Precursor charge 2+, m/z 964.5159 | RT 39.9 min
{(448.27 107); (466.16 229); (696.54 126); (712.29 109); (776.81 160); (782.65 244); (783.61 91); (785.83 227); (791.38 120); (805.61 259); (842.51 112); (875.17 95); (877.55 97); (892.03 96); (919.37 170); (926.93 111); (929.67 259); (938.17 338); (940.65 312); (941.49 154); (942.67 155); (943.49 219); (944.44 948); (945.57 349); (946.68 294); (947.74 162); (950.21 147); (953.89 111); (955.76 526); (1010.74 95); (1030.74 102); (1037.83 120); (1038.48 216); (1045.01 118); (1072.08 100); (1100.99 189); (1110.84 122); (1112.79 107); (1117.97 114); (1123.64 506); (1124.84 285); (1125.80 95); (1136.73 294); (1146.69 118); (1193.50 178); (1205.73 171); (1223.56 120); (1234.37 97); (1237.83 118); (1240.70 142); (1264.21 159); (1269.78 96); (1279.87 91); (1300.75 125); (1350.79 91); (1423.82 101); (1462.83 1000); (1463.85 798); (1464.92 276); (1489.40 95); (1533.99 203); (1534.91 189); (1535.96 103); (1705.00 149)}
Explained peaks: 1462.83 y12, 1463.85 y12 isotope, 955.76 precursor-H2O++, 1123.64 y9, 805.61 b8, 782.65 y6, 466.16 b5, 1533.99 y13, 1534.91 y13 isotope, 1146.69 b11, 448.27 b5-H2O, 783.61 y6 isotope
Suggested sequence: HSGLAPEIPEDLYFLVK (prob. 90%)
Mods: none
Elemental formula: C91H138N20O26
Share of listed intensity explained: 32%
Cleavages seen: 4 of 16
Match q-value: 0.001
Protein match: 40S_ribosomal_protein_S13_-_putative (LINF_190008800, A0A6L0X995)
Residues: 77-93

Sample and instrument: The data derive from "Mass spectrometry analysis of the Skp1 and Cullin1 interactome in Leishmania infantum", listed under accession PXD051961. Sample source (organism): Leishmania infantum. The sample: material: promastigote cells; genotype: 3xmyc-mCherry::CUL1 tagged; treatment: anti-myc pull-down, bait CUL1; extract: anti-myc immunoprecipitate, on-bead tryptic digest. Protein cleavage by trypsin. Measured on LTQ Orbitrap Velos (CID). MS2 resolution: low (0.5 m/z tolerance).